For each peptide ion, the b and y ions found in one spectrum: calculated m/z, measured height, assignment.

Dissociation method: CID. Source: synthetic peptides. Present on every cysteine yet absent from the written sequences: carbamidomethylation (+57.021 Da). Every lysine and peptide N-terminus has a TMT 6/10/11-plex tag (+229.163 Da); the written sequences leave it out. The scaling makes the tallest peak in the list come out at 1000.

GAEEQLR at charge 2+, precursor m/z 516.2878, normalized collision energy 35
m_z:175.1190 abundance:380 annotation:y1
m_z:273.1557 abundance:50 annotation:y4^2+
m_z:287.1917 abundance:50 annotation:b1
m_z:288.2030 abundance:130 annotation:y2
m_z:337.6770 abundance:20 annotation:y5^2+
m_z:358.2288 abundance:230 annotation:b2
m_z:416.2616 abundance:830 annotation:y3
m_z:487.2714 abundance:930 annotation:b3
m_z:545.3042 abundance:580 annotation:y4
m_z:616.3140 abundance:930 annotation:b4
m_z:674.3468 abundance:120 annotation:y5
m_z:744.3726 abundance:1000 annotation:b5
m_z:745.3839 abundance:360 annotation:y6
m_z:857.4566 abundance:670 annotation:b6

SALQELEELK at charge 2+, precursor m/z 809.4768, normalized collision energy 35
m_z:317.2022 abundance:280 annotation:b1
m_z:376.2757 abundance:840 annotation:y1
m_z:388.2393 abundance:500 annotation:b2
m_z:489.3598 abundance:900 annotation:y2
m_z:501.3234 abundance:580 annotation:b3
m_z:618.4024 abundance:820 annotation:y3
m_z:629.3820 abundance:650 annotation:b4
m_z:747.4450 abundance:610 annotation:y4
m_z:758.4246 abundance:1000 annotation:b5
m_z:860.5291 abundance:800 annotation:y5
m_z:871.5087 abundance:540 annotation:b6
m_z:989.5717 abundance:570 annotation:y6
m_z:1000.5513 abundance:690 annotation:b7
m_z:1117.6302 abundance:510 annotation:y7
m_z:1129.5939 abundance:850 annotation:b8
m_z:1230.7142 abundance:350 annotation:y8
m_z:1242.6779 abundance:490 annotation:b9
m_z:1301.7513 abundance:240 annotation:y9

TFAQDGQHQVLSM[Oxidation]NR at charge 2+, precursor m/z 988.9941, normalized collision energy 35
m_z:331.2179 abundance:30 annotation:b1
m_z:436.1973 abundance:10 annotation:y3
m_z:478.2863 abundance:70 annotation:b2
m_z:523.2293 abundance:60 annotation:y4
m_z:549.3234 abundance:90 annotation:b3
m_z:621.8069 abundance:40 annotation:b9^2+
m_z:636.3134 abundance:60 annotation:y5
m_z:671.3411 abundance:90 annotation:b10^2+
m_z:677.3820 abundance:90 annotation:b4
m_z:714.8361 abundance:20 annotation:y12^2+
m_z:727.8831 abundance:50 annotation:b11^2+
m_z:735.3818 abundance:50 annotation:y6
m_z:750.3546 abundance:20 annotation:y13^2+
m_z:771.3991 abundance:20 annotation:b12^2+
m_z:792.4089 abundance:1000 annotation:b5
m_z:823.8888 abundance:30 annotation:y14^2+
m_z:849.4304 abundance:40 annotation:b6
m_z:863.4404 abundance:70 annotation:y7
m_z:901.9383 abundance:40 annotation:b14^2+
m_z:977.4890 abundance:70 annotation:b7
m_z:1000.4993 abundance:50 annotation:y8
m_z:1114.5479 abundance:90 annotation:b8
m_z:1128.5579 abundance:20 annotation:y9
m_z:1185.5793 abundance:580 annotation:y10
m_z:1242.6064 abundance:90 annotation:b9
m_z:1300.6062 abundance:70 annotation:y11
m_z:1341.6749 abundance:120 annotation:b10
m_z:1428.6648 abundance:50 annotation:y12
m_z:1454.7589 abundance:110 annotation:b11
m_z:1499.7019 abundance:40 annotation:y13
m_z:1541.7910 abundance:10 annotation:b12
m_z:1646.7704 abundance:40 annotation:y14
m_z:1802.8693 abundance:30 annotation:b14

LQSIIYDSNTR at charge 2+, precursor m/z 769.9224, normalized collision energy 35
m_z:276.1666 abundance:30 annotation:y2
m_z:343.2543 abundance:140 annotation:b1
m_z:390.2096 abundance:10 annotation:y3
m_z:434.7116 abundance:20 annotation:y7^2+
m_z:471.3128 abundance:150 annotation:b2
m_z:477.2416 abundance:1000 annotation:y4
m_z:558.3448 abundance:180 annotation:b3
m_z:592.2686 abundance:60 annotation:y5
m_z:671.4290 abundance:330 annotation:b4
m_z:755.3318 abundance:210 annotation:y6
m_z:784.5130 abundance:300 annotation:b5
m_z:868.4159 abundance:190 annotation:y7
m_z:947.5764 abundance:150 annotation:b6
m_z:981.5000 abundance:90 annotation:y8
m_z:1062.6033 abundance:1000 annotation:b7
m_z:1068.5320 abundance:180 annotation:y9
m_z:1149.6353 abundance:50 annotation:b8
m_z:1196.5906 abundance:250 annotation:y10
m_z:1263.6782 abundance:40 annotation:b9
m_z:1364.7260 abundance:40 annotation:b10